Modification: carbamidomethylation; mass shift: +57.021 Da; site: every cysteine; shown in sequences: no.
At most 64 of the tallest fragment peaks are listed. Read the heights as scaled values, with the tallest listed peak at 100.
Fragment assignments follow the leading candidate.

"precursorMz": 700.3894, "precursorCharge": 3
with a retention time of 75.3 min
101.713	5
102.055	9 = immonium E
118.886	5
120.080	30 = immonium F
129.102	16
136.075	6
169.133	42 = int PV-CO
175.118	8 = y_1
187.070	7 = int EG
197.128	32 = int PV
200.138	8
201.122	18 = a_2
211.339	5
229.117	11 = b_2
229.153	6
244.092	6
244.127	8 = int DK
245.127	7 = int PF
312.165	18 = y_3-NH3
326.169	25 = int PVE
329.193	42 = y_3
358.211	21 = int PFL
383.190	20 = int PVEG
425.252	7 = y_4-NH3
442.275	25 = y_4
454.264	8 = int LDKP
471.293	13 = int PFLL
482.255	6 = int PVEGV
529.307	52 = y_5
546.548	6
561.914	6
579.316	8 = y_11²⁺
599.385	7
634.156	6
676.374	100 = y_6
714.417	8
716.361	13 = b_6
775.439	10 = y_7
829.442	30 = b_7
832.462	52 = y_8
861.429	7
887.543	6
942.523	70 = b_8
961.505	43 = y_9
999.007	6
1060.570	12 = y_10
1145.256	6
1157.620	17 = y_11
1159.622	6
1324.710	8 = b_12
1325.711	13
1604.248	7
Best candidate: DLDKPFLLPVEGVFSIPGR - 99%
Modifications: none; Chemical formula: C99H155N23O27; Monoisotopic mass: 2098.1463 Da; Explained intensity: 84%; Neutral mass: 2098.146 Da

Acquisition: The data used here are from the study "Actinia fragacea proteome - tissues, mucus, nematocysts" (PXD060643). Sample source (organism): Actinia fragacea. Cleaved with trypsin. Mass spectrometer: Q Exactive HF.